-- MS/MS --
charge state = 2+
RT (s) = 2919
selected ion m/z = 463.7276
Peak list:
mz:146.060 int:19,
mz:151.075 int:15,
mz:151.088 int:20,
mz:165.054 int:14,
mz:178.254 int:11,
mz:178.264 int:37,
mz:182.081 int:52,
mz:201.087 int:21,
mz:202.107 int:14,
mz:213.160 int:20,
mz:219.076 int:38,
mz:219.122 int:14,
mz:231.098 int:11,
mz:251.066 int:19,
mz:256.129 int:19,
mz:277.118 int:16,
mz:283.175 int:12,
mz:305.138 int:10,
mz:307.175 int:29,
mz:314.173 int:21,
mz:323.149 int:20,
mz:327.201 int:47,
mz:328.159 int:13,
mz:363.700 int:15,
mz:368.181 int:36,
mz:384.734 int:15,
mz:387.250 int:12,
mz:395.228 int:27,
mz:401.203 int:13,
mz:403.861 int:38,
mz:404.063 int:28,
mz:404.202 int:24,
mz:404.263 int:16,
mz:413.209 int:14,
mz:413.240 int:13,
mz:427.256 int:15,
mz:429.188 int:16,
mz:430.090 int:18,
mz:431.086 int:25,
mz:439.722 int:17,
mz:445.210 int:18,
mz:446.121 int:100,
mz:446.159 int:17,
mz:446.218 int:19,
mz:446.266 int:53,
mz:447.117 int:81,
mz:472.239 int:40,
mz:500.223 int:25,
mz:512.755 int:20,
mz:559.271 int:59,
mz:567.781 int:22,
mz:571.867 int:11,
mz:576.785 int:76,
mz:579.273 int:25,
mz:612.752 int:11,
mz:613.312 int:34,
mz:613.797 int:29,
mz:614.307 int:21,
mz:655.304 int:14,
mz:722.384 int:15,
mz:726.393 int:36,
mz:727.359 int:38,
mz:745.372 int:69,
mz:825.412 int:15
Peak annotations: y1 +Y 182.081, y3 +SV 368.181, b2 +AE 201.087, b3 +L 314.173, b4 +S 401.203, b5 +A 472.239, b6 +S 559.271, b8 +SV 745.372, b8-H2O 727.359
Suggested sequence: AELSASSVY
Confidence: firm
Chemical formula: C40H63N9O16; Bonds covered: 6 of 8; From protein: Alpha-2-macroglobulin (A2M, P01023); Position in protein: 611-619; Organism: Homo sapiens; Measured neutral mass: 925.441 Da; Residues the ladder does not order: A1-E2, S7-V8

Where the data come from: Sample: Homo sapiens. Experimental condition: material: brain tumor tissue; clinical group: medulloblastoma; extract: HLA class I immunoprecipitation (W6/32). The peptides under study were measured in the absence of a protease digestion step. MS/MS on Orbitrap Fusion Lumos, fragmentation by CID.